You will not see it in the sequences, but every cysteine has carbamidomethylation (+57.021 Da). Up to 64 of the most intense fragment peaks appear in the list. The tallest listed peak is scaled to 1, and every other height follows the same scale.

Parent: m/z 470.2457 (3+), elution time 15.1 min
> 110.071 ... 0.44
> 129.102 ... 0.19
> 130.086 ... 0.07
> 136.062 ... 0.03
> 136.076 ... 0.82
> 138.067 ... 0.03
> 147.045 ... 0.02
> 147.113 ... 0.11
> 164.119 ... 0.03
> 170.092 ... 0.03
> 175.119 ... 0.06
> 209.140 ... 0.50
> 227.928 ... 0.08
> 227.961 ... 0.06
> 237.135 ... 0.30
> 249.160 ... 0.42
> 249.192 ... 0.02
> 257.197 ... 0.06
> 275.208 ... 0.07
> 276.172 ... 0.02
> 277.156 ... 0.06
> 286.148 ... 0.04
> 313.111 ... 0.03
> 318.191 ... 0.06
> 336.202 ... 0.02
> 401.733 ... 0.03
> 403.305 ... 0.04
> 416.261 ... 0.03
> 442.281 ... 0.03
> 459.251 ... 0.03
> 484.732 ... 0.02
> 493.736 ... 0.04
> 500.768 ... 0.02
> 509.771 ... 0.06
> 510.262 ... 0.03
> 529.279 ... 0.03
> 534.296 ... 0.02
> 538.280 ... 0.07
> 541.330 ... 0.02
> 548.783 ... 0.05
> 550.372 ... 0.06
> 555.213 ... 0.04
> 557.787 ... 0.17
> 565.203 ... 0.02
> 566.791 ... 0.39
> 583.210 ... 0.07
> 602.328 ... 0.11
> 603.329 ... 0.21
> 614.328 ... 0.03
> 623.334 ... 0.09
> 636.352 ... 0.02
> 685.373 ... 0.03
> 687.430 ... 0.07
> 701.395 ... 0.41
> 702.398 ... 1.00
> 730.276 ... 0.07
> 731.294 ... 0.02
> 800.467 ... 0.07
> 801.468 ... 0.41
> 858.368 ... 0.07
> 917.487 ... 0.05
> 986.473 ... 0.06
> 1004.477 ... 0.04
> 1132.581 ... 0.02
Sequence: YLGGTDDHFKKK - 99%
Calculated mass: 1407.7147 Da | Cleavages seen: 11 of 11 | Stretches of unproven order: none
Fragment ions:
m/z 110.07: immonium H
m/z 129.10: y1-18
m/z 130.09: y1-17
m/z 136.08: immonium Y
m/z 147.11: y1
m/z 249.16: a2
m/z 257.20: y2-18
m/z 275.21: y2
m/z 276.17: FK internal
m/z 277.16: b2
m/z 401.73: y6^2
m/z 403.31: y3
m/z 459.25: y7^2
m/z 500.77: y8-18^2
m/z 509.77: y8^2
m/z 529.28: y9-18^2
m/z 538.28: y9^2
m/z 550.37: y4
m/z 557.79: y10-18^2
m/z 566.79: y10^2
m/z 614.33: y11-18^2
m/z 623.33: y11^2
m/z 687.43: y5
m/z 917.49: y7
m/z 1132.58: y10
Apparently also in the isolation window: HVVGEIQR, 2+, precursor 469.26. Ions: y1 175.12, b2 237.14, b3 336.20, y3 416.26, y5 602.33, y6 701.40, y7 800.47

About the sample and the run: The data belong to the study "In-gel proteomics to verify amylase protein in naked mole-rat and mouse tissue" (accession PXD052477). The study's record names Mus musculus and Heterocephalus glaber. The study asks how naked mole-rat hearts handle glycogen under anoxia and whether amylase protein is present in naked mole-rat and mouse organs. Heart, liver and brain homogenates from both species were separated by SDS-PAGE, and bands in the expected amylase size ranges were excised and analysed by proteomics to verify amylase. The digesting enzyme was trypsin. For these measurements the instrument was Orbitrap Exploris 480 and fragmentation was done by HCD.